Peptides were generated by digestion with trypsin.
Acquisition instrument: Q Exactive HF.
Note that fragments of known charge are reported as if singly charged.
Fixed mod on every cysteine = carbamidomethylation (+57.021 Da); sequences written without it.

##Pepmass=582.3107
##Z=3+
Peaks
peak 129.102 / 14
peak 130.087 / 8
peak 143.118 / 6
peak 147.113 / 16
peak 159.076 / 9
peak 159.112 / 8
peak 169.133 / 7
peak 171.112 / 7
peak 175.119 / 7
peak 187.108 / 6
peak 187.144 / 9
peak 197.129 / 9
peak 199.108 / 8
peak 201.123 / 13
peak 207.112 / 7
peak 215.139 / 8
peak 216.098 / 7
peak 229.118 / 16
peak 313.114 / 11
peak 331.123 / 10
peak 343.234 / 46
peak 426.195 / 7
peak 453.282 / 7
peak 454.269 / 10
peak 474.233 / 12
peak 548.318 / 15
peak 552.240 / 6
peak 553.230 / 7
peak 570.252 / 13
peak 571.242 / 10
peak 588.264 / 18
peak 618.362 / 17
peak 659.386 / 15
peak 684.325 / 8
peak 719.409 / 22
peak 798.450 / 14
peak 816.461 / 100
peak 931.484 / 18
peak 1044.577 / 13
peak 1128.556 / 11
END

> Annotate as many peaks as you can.
147.113 y1; 343.234 y3; 618.362 y5; 719.409 y6; 816.461 y7; 931.484 y8; 1044.577 y9; 159.076 b2; 588.264 b6; 129.102 y1-H2O; 130.087 y1-NH3; 453.282 y4-H2O; 454.269 y4-NH3; 798.450 y7-H2O; 570.252 b6-H2O; 571.242 b6-NH3; 684.325 b7-NH3; 159.112 int(SV-CO); 169.133 int(PV-CO); 171.112 int(PT-CO); 187.108 int(SV); 187.144 int(TI-CO); 197.129 int(PV); 199.108 int(PT); 201.123 int(LD-CO); 215.139 int(TI); 216.098 int(NT); 229.118 int(LD); 313.114 int(DNT-H2O); 331.123 int(DNT); 474.233 int(PTFQ)

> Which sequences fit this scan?
1) ASVDNTILDPTFQPVK: 0.99

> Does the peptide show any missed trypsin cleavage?
No, none.